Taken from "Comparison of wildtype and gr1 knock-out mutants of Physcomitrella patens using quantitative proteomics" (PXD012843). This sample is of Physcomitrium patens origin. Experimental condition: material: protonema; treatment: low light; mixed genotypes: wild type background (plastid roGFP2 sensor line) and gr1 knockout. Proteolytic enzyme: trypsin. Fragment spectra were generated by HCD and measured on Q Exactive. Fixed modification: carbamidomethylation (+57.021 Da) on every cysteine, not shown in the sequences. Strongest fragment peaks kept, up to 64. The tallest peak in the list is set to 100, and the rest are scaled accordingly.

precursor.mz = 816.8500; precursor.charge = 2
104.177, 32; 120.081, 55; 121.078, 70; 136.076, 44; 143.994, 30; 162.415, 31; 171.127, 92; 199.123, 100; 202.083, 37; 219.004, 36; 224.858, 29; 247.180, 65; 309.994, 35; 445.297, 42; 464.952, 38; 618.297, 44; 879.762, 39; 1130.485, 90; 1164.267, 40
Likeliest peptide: SNDSVSFYDWAEGR, probability 0.60
Measured neutral mass: 1631.685 Da
Peak annotations:
1130.49: y9+
120.08: immonium F
618.30: y5+
136.08: immonium Y
202.08: b2+